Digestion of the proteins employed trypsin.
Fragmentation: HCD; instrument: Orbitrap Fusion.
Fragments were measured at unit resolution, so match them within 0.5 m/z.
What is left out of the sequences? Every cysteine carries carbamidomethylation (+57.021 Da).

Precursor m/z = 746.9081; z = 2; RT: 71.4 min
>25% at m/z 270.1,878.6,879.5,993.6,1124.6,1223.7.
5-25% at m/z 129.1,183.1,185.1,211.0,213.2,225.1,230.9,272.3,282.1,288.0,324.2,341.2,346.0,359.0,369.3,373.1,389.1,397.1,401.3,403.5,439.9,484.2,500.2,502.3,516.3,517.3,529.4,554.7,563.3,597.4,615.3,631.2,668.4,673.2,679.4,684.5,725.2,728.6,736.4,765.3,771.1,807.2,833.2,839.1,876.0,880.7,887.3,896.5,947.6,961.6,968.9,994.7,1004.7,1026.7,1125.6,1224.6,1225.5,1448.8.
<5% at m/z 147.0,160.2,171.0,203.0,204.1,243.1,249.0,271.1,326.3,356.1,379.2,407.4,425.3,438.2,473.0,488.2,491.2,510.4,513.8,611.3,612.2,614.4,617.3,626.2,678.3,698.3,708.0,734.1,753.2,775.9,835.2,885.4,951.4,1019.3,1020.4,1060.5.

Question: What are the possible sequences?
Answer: VGIVMDPIASISYK
Chance of being right: 99%
Not ruled out: none close

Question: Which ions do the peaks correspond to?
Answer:
y3 +SYK 397.1
y4 +I 510.4
y6 +AS 668.4
y8 +PI 878.6
y8++ 439.9
y9 +D 993.6
y10 +M 1124.6
y11 +V 1223.7
b3 +VGI 270.1
b4 +V 369.3
b5 +M 500.2
b6 +D 615.3
b9 +PIA 896.5
y3-H2O 379.2
a4 341.2
y5 or b6-H2O 597.4
y8 13C 879.5
y9 13C 994.7
y10 13C 1125.6
y11 13C 1224.6

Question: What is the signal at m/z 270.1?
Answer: That's b3 at m/z 270.1, in other words the first 3 residues (VGI), charge 1+.

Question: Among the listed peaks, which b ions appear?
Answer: b3, b4, b5, b6 and b9.

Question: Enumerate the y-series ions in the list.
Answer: y3, y4, y6, y8, y9, y10 and y11.